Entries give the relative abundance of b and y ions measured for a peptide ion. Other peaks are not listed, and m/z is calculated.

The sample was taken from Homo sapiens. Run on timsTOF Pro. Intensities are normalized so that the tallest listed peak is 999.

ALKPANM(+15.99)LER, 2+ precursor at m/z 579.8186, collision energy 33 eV
304.1616 157 y2
410.2762 842 b4
417.2456 214 y3
564.2810 457 y4
678.3239 157 y5
749.3610 407 y6
846.4138 999 y7
974.5088 392 y8

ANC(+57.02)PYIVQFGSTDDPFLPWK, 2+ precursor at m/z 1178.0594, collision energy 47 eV
333.1921 152 y2
346.1180 209 b3
430.2449 999 y3
443.1707 155 b4
543.3289 98 y4
606.2341 149 b5
690.3973 32 y5
719.3181 368 b6
787.4501 159 y6
818.3865 358 b7
902.4771 120 y7
946.4451 140 b8
1017.5040 48 y8
1093.5135 79 b9
1118.5516 228 y9
1150.5350 73 b10
1205.5837 86 y10
1262.6052 140 y11
1409.6736 101 y12
1537.7322 133 y13
1568.6686 32 b14
1636.8005 212 y14

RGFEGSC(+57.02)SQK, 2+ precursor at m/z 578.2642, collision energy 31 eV
361.1983 488 b3
362.2034 999 y3
490.2408 512 b4
522.2341 440 y4
547.2623 320 b5
634.2944 607 b6
666.2875 408 y6
794.3250 839 b7
795.3301 583 y7
881.3571 807 b8
999.4200 376 y9
1009.4156 591 b9

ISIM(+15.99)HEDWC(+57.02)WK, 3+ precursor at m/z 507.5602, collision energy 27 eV
333.1921 521 y2
461.2428 230 b4
493.2228 500 y3
530.7189 258 y7(2+)
594.7443 741 b9(2+)
604.2366 560 y8(2+)
660.7786 582 y9(2+)
679.3021 445 y4
704.2947 999 y10(2+)
794.3290 170 y5
923.3716 247 y6
1060.4305 159 y7
1207.4659 115 y8

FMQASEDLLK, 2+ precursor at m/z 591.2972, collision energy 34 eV
260.1969 228 y2
279.1162 128 b2
373.2809 209 y3
407.1747 86 b3
478.2119 114 b4
488.3079 483 y4
565.2439 88 b5
617.3505 404 y5
704.3825 999 y6
775.4196 949 y7
903.4782 709 y8
922.3975 24 b8
1034.5187 164 y9
1035.4816 157 b9

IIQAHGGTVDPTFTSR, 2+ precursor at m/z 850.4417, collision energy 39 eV
262.1510 261 y2
355.2340 199 b3
363.1987 179 y3
426.2711 127 b4
510.2671 232 y4
563.3300 210 b5
611.3148 67 y5
620.3515 141 b6
677.3729 141 b7
708.3675 999 y6
778.4206 156 b8
823.3945 80 y7
877.4890 121 b9
922.4629 94 y8
992.5160 206 b10
1023.5106 114 y9
1080.5320 96 y10
1137.5535 194 y11
1274.6124 22 y12
1345.6495 134 y13
1473.7081 51 y14
1525.7645 125 b15

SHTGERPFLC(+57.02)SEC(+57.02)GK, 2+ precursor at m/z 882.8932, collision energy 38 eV
364.1649 856 y3
512.2100 550 b5
580.2396 816 y5
668.3110 265 b6
853.3542 999 y7
1025.5164 693 b9

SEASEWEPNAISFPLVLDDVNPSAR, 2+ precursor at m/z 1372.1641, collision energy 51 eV
333.1881 792 y3
430.2408 999 y4
544.2838 528 y5
643.3522 425 y6
690.2729 562 b6
758.3792 735 y7
819.3156 907 b7
873.4061 264 y8
916.3683 494 b8
986.4902 562 y9
1030.4113 161 b9
1085.5586 230 y10
1101.4484 494 b10
1214.5323 344 b11
1295.6954 413 y12
1301.5645 517 b12
1442.7638 126 y13

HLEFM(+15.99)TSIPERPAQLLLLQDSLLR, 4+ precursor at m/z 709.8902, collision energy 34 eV
251.1503 192 b2
288.2030 168 y2
337.6520 591 b5(2+)
366.2060 252 y6(2+)
380.1928 192 b3
401.2871 186 y3
422.7480 180 y7(2+)
488.3191 246 y4
527.2612 159 b4
603.3461 378 y5
674.2966 168 b5
679.3321 171 b11(2+)
731.4046 999 y6
763.3770 204 b13(2+)
775.3444 135 b6
818.4988 183 y14(2+)
827.4063 345 b14(2+)
844.4887 144 y7
862.3763 102 b7
883.9484 213 b15(2+)
931.5466 411 y16(2+)
940.4904 204 b16(2+)
957.5728 189 y8
975.4604 180 b8
988.0886 144 y17(2+)
997.0324 282 b17(2+)
1053.5745 213 b18(2+)
1070.6569 144 y9
1183.7408 78 y10
1229.1803 234 y21(2+)

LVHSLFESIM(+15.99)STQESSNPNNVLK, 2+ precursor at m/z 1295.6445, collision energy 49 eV
350.2187 686 b3
437.2507 85 b4
473.3082 483 y4
550.3348 415 b5
684.4039 999 y6
697.4032 390 b6
826.4457 466 b7
913.4778 186 b8
972.5109 525 y9
1026.5619 119 b9
1101.5535 322 y10
1229.6121 271 y11
1260.6293 356 b11
1330.6598 254 y12
1361.6770 372 b12
1417.6918 229 y13
1618.7781 262 b14

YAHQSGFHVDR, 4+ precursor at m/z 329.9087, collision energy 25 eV
263.6403 516 y4(2+)
290.1459 424 y2
337.1745 150 y5(2+)
365.6852 255 y6(2+)
372.1666 411 b3
389.2143 999 y3
526.2732 242 y4
673.3416 346 y5
730.3631 313 y6
817.3951 163 y7

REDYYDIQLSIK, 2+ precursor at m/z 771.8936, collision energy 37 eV
260.1969 721 y2
347.2289 452 y3
401.1779 333 b3
460.3130 698 y4
564.2413 555 b4
588.3715 714 y5
701.4556 404 y6
727.3046 396 b5
816.4825 587 y7
842.3315 999 b6
955.4156 262 b7
1083.4741 190 b8
1283.5902 95 b10
1386.6787 214 y11
1396.6743 285 b11

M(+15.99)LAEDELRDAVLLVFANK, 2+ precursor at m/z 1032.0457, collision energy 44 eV
261.1557 388 y2
332.1638 362 b3
332.1928 698 y3
461.2065 456 b4
479.2613 999 y4
576.2334 586 b5
578.3297 723 y5
691.4138 474 y6
804.4978 319 y7
818.3600 215 b7
974.4612 465 b8
1089.4882 405 b9
1160.5253 224 b10
1485.7617 207 b13
1584.8302 327 b14

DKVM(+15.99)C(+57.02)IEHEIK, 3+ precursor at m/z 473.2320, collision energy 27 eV
244.1292 602 b2
343.1976 530 b3
490.2330 999 b4
515.2283 650 b8(2+)
526.2984 770 y4
538.2492 337 y8(2+)
579.7495 770 b9(2+)
587.7834 903 y9(2+)
650.2637 265 b5
651.8309 722 y10(2+)
655.3409 409 y5
768.4250 602 y6
928.4557 541 y7
1075.4911 325 y8